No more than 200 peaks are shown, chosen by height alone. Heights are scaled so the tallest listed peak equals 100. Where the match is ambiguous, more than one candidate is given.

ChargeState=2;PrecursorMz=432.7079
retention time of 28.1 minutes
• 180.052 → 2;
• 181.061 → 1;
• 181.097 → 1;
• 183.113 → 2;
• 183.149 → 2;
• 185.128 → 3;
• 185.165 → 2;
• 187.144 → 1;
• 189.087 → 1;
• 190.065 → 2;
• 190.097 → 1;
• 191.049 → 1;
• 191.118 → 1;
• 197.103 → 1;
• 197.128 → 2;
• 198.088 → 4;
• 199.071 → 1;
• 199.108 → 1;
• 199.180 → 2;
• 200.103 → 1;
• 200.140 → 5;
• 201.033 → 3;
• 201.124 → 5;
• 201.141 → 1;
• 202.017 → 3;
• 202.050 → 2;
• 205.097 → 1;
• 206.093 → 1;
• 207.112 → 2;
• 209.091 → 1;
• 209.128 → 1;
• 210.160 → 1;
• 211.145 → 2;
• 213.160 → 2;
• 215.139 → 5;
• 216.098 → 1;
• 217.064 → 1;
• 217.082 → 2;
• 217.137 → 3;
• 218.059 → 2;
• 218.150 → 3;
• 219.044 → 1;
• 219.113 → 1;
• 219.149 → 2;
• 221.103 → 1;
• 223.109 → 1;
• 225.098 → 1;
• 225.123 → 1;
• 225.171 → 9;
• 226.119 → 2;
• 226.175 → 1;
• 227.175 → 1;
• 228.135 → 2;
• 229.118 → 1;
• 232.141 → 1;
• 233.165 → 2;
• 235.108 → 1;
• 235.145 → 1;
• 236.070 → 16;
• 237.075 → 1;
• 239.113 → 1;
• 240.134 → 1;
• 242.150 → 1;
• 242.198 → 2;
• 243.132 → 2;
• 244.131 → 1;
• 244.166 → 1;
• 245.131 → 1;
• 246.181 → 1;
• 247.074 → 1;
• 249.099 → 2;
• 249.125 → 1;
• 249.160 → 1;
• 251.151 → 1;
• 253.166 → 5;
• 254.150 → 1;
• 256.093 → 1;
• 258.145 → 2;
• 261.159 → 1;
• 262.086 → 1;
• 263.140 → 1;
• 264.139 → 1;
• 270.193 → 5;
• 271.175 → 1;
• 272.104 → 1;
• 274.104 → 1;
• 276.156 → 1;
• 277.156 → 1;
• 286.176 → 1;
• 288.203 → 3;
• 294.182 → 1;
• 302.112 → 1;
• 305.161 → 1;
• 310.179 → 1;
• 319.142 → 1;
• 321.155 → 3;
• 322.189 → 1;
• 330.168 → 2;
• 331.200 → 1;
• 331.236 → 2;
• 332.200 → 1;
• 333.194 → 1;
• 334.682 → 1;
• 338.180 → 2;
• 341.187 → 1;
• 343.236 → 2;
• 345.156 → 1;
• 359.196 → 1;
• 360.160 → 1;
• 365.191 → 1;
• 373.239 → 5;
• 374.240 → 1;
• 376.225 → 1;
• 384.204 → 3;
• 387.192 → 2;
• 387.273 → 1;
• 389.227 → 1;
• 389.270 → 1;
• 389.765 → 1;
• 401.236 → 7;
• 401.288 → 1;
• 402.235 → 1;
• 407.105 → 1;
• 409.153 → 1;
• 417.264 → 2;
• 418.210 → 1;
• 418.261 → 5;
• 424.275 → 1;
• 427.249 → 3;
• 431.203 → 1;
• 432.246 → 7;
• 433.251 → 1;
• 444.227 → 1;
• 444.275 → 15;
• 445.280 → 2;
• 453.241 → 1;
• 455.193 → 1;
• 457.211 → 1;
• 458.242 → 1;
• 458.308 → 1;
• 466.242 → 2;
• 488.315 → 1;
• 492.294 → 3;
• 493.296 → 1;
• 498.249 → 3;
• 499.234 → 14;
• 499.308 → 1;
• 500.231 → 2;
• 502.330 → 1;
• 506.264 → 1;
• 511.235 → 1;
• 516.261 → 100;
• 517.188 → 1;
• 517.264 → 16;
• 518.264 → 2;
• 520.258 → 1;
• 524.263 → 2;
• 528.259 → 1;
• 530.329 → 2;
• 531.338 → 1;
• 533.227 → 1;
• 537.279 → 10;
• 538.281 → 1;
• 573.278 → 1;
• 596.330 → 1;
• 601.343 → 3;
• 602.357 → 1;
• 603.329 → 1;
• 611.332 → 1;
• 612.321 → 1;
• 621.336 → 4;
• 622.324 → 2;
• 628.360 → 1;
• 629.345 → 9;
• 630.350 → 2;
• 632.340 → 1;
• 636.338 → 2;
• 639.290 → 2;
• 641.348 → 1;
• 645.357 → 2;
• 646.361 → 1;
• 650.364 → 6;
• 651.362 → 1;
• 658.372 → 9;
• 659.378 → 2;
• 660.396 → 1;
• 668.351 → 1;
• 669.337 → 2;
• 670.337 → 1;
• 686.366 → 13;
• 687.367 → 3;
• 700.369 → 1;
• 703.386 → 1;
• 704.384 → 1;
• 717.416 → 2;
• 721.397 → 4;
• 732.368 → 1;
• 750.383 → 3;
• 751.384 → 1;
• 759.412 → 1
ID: RLMDLGC[Carbamidomethyl]
Certainty: 0.95
Calculated monoisotopic mass: 863.3993 Da
Precursor error: +2.2 ppm
Peak identities: [(236.070, "y2"), (270.193, "b2"), (401.236, "b3"), (516.261, "b4"), (629.345, "b5"), (686.366, "b6"), (218.059, "y2-H2O"), (253.166, "b2-NH3"), (384.204, "b3-NH3"), (498.249, "b4-H2O"), (499.234, "b4-NH3"), (611.332, "b5-H2O"), (612.321, "b5-NH3"), (668.351, "b6-H2O"), (669.337, "b6-NH3"), (334.682, "b6-H2O++"), (242.198, "a2"), (373.239, "a3"), (658.372, "a6"), (201.124, "DL-CO internal"), (217.137, "LM-CO internal"), (229.118, "DL internal"), (245.131, "LM internal"), (247.074, "MD internal"), (360.160, "LMD internal"), (237.075, "y2 M+1"), (374.240, "a3 M+1"), (517.264, "b4 M+1"), (518.264, "b4 M+2"), (630.350, "b5 M+1"), (659.378, "a6 M+1"), (670.337, "b6-NH3 M+1"), (687.367, "b6 M+1")]

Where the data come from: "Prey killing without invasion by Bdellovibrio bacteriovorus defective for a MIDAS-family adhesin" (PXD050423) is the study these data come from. Experimental condition: organism: Escherichia coli prey with Bdellovibrio bacteriovorus predator; strain: B. bacteriovorus HD100 Δbd0875 on E. coli S17-1; material: empty bdelloplasts enriched by Percoll gradient; genotype: predator deletion of bd0875 (MIDAS adhesin). Digestion of the proteins employed trypsin. MS2 spectra: HCD, acquired on Q Exactive.